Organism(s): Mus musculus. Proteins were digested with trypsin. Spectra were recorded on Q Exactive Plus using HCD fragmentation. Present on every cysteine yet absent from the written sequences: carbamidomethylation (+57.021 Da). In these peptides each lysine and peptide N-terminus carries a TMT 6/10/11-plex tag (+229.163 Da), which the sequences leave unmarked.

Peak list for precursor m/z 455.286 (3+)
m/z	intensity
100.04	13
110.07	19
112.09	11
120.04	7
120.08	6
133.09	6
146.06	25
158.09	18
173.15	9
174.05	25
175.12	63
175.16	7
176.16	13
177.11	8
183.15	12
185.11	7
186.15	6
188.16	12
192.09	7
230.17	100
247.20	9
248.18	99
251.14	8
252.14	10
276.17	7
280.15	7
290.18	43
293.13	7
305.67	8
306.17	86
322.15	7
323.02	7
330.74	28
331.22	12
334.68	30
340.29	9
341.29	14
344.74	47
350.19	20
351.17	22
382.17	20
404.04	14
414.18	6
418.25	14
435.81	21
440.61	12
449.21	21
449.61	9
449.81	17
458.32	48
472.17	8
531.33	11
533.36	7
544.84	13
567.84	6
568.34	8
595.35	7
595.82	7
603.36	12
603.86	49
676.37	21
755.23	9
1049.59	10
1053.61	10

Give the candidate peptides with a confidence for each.
TKPIW[Trp->Kynurenin]TR (fairly confident)

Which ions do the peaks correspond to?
{"y1": 175.12, "y2": 276.17, "y5": 676.37, "b1": 331.22, "b2²⁺": 344.74, "b4²⁺": 449.81, "b5²⁺": 544.84, "y1-NH3": 158.09, "y3-NH3": 449.21, "prec-NH3³⁺": 449.61, "R-NH3 immonium": 112.09, "cleaved tag": 230.17}

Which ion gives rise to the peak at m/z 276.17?
m/z 276.17 represents y2, namely the last 2 residues (TR), charge 1+.